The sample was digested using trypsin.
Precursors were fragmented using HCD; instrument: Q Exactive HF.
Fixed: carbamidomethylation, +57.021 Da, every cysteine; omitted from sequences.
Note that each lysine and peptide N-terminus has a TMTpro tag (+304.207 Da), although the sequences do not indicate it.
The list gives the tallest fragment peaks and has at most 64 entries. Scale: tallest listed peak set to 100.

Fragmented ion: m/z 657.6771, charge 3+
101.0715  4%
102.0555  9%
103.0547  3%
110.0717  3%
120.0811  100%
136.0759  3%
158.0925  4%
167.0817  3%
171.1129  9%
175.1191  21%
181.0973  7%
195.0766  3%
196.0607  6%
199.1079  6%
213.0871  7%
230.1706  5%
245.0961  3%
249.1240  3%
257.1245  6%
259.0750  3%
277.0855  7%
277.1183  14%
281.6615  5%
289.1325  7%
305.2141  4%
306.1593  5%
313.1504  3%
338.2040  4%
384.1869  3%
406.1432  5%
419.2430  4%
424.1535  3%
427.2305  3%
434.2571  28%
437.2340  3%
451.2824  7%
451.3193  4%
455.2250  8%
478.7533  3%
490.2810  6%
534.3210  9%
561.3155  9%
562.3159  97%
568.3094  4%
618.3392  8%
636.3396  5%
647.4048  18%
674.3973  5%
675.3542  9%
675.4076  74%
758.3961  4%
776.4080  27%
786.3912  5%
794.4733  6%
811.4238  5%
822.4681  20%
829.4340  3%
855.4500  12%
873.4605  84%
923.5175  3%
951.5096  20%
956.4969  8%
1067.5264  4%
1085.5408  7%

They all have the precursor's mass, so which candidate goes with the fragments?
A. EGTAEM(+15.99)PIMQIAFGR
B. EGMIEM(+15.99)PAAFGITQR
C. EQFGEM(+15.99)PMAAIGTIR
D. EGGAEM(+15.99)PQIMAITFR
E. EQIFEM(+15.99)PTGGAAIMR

Result: E, EQIFEM(+15.99)PTGGAAIMR.

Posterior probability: 90%
Fragment annotation: y1 (175.1191), y2 (306.1593), y3 (419.2430), y4 (490.2810), y5 (561.3155), y6 (618.3392), y7 (675.3542), y8 (776.4080), y9 (873.4605), y9 2+ (437.2340), b1 (434.2571), b2 (562.3159), b4 (822.4681), b5 (951.5096), y1-NH3 (158.0925), y2-NH3 (289.1325), y8-H2O (758.3961), y9-H2O (855.4500), y10-CH4SO (956.4969), y11-CH4SO (1085.5408), a2 (534.3210), a3 (647.4048), a4 (794.4733), a5 (923.5175), precursor-CH4SO 3+ (636.3396), internal PT-CO (171.1129), internal PT-H2O (181.0973), internal PT (199.1079), internal M(+15.99)P (245.0961), internal FE-CO (249.1240), internal GGAA (257.1245), internal EM(+15.99)-H2O (259.0750), internal EM(+15.99) (277.0855), internal FE (277.1183), internal PTGG (313.1504), internal PTGGA (384.1869), internal FEM(+15.99)-H2O (406.1432), internal FEM(+15.99) (424.1535), internal PTGGAA (455.2250), imm(Q) (101.0715), imm(E) (102.0555), imm(F) (120.0811), intact tag (305.2141)